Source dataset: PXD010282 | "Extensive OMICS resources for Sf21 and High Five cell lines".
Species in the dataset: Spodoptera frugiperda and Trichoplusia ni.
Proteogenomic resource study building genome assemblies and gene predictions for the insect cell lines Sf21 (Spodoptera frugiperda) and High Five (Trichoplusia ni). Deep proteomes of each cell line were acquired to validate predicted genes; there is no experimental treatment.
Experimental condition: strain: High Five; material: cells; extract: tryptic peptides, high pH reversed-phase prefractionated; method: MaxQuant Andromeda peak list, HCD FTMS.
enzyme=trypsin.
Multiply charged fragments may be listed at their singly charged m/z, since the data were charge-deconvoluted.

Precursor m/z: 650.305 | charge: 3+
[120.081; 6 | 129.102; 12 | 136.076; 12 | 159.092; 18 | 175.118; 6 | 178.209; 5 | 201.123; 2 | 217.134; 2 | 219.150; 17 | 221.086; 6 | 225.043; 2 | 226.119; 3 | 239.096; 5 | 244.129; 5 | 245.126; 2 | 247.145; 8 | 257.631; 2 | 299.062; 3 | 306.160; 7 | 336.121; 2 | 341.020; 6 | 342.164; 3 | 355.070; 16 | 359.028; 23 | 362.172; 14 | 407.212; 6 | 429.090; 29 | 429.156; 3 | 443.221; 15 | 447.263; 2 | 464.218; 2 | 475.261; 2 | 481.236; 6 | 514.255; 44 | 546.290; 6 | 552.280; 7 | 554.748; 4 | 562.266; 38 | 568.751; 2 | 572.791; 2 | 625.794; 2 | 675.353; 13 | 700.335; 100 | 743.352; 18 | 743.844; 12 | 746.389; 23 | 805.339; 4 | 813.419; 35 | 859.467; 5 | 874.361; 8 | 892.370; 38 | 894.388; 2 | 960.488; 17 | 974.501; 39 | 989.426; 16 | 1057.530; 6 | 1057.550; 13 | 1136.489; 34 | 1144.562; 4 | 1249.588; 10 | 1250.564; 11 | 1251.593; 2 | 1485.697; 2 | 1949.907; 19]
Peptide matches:
1. YGDKPEDSPFLWAHMR (0.99)
PTMs: none
Theoretical neutral mass: 1947.8938 Da
Bond coverage: 11 of 15
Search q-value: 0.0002
Stretches of unproven order: Y1-D3, P5-D7
Assignments: 700.335: y5 | 514.255: y4 | 892.370: b8 | 813.419: y6 | 1136.489: b10 | 159.092: Imm-W | 743.352: y12++ | 960.488: y7 | 989.426: b9 | 443.221: y3 | 136.076: Imm-Y | 1249.588: b11 | 874.361: b8-H2O | 306.160: y2 | 1057.530: y8 | 120.081: Imm-F | 407.212: y6++ | 175.118: y1 | 244.129: internal-DK | 805.339: b7 | 1144.562: y9 | 336.121: b3 | 464.218: b4 | 217.134: internal-PF-CO | 257.631: y4++ | 245.126: internal-PF | 1485.697: y12 | 568.751: b10++ | 572.791: y9++